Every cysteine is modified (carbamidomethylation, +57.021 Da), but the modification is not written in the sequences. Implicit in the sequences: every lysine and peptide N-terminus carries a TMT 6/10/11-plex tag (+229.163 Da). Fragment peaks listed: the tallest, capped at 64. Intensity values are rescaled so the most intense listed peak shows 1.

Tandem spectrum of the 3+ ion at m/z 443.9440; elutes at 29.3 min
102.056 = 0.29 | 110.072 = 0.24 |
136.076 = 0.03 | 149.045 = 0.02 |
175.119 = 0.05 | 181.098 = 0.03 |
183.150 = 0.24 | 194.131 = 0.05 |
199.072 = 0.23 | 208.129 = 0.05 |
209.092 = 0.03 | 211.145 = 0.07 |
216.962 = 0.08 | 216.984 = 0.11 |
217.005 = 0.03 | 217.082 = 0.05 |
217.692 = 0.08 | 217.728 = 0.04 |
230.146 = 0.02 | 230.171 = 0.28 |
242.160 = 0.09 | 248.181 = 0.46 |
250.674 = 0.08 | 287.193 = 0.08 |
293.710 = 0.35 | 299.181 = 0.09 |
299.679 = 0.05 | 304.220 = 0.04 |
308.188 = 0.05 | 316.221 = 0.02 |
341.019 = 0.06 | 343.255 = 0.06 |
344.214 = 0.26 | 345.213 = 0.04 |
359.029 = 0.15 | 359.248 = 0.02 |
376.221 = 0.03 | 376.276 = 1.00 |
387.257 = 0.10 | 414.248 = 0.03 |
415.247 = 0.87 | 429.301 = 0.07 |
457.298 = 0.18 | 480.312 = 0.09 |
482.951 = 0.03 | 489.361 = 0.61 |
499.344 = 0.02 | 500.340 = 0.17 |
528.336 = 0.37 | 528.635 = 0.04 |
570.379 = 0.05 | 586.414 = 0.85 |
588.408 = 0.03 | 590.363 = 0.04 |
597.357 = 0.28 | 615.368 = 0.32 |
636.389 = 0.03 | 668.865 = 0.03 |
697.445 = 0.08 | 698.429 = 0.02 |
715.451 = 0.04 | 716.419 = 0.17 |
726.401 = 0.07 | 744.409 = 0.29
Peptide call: GQISEPLK
P(correct): 99%
Modified residues: only the fixed ones | Chemical formula: C54[13C]8H106N12[15N]2O17 | Precursor error: +2.4 ppm | Explained intensity: 70% | Organism: Rattus norvegicus | Neutral mass: 1328.810 Da | Residues the ladder does not order: none
Ion assignments: y1 = 376.276; y2 = 489.361; y3 = 586.414; y3 2+ = 293.710; y4 = 715.451; b1 = 287.193; b2 = 415.247; b3 = 528.336; b4 = 615.368; b5 = 744.409; y1-NH3 = 359.248; y4-H2O = 697.445; y4-NH3 = 698.429; b4-H2O = 597.357; b5-H2O = 726.401; a2 = 387.257; a3 = 500.340; a5 = 716.419; PL-CO internal = 183.150; SE-H2O internal = 199.072; PL internal = 211.145; SE internal = 217.082; imm. E = 102.056; tag ion = 230.171

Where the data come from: The sample analysed here came from Rattus norvegicus. Sample conditions: material: adenohypophysis; multiplexed conditions: negative control and GnRH (gonadorelin) treated. Digestion protease: trypsin. Instrument: Q Exactive HF; fragmentation: HCD.